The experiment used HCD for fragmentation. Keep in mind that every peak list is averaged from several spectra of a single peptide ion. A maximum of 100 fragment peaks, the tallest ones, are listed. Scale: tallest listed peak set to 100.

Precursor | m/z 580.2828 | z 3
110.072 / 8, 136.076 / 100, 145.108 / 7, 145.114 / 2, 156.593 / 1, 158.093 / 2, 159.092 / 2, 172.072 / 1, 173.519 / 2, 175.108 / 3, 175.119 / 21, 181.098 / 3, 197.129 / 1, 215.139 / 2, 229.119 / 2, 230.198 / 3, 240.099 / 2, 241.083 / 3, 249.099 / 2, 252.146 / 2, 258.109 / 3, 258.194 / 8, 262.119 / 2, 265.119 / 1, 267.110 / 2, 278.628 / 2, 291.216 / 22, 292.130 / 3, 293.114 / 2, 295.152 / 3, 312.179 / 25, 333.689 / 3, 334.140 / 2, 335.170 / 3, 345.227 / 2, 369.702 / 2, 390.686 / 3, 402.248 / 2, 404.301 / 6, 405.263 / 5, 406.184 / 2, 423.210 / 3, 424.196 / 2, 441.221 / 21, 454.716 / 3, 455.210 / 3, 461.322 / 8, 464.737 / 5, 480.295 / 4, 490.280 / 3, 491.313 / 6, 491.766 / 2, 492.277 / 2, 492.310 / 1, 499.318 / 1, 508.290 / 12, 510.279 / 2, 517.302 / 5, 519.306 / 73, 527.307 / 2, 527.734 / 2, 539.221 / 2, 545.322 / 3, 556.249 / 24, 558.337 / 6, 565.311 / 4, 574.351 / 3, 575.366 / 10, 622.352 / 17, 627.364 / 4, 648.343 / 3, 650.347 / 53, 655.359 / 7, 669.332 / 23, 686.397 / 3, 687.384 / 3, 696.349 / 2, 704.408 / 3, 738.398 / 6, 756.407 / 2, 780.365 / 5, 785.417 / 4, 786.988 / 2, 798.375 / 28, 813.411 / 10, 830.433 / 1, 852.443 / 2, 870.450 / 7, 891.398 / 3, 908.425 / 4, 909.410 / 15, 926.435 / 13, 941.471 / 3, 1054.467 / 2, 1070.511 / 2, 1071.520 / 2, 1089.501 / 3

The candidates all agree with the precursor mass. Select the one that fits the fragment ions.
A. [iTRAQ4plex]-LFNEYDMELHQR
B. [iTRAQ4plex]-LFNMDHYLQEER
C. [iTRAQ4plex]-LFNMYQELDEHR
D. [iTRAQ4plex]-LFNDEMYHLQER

Option C: [iTRAQ4plex]-LFNMYQELDEHR. Matches (b and y ions) = 8 for A, 6 for B, 18 for C and 6 for D.

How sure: near certain, 99%
What each peak is:
  136.076 imm(Y)
  519.306 b3
  650.347 b4
  798.375 y6
  312.179 y2
  556.249 y4
  669.332 y5
  441.221 y3
  175.119 y1
  622.352 a4
  909.410 y7-17
  926.435 y7
  813.411 b5
  110.072 imm(H)
  258.194 b1
  145.108 intact tag
  491.313 a3
  405.263 b2
  780.365 y6-18
  785.417 a5
  908.425 y7-18
  258.109 internal QE
  292.130 internal YQ
  230.198 a1
  423.210 y3-18
  455.210 y7-17^2
  941.471 b6
  295.152 y2-17
  1089.501 y8
  390.686 y6-18^2
  335.170 y5^2
  454.716 y7-18^2
  1071.520 b7 iso1
  539.221 y4-17
  158.093 y1-17
  1070.511 b7
  240.099 internal QE-18
  249.099 internal EH-18
  278.628 y4^2
  267.110 internal EH
  262.119 internal FN
  229.119 internal LD
  424.196 y3-17
  492.310 a3 iso1
  156.593 y2^2